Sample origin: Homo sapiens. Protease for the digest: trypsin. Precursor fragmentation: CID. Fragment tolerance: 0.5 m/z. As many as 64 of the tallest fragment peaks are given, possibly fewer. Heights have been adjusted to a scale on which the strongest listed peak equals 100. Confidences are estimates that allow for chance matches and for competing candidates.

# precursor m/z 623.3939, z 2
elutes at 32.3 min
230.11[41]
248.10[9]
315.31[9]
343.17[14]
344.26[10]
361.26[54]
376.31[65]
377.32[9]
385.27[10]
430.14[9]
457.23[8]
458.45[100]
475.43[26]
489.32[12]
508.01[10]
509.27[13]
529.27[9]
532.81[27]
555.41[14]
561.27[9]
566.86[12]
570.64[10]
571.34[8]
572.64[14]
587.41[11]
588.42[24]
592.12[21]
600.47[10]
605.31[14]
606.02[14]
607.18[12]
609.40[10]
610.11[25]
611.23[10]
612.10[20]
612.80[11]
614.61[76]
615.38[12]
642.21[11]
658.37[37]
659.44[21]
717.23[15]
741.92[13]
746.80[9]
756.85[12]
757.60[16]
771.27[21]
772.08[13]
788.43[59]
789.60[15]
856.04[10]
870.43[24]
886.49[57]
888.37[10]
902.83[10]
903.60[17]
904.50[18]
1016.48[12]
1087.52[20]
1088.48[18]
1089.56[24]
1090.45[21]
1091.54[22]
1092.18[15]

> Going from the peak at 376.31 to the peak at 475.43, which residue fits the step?
The peaks are 99.12 apart, matching valine (V) with residue mass 99.07.

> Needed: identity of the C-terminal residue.
Lysine, i.e. K.

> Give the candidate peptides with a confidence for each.
[+229.1629]-LDAELVK[+229.1629], probable, 85%

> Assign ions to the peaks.
458.45 is b2+ | 614.61 is precursor-H2O++ | 376.31 is y1+ | 788.43 is y5+ | 886.49 is y6-NH3+ | 658.37 is b4+ | 475.43 is y2+ | 870.43 is b6+ | 588.42 is y3+ | 659.44 is b4+ isotope | 903.60 is y6+ | 789.60 is y5+ isotope | 343.17 is b1+ | 315.31 is a1+ | 529.27 is b3+ | 377.32 is y1+ isotope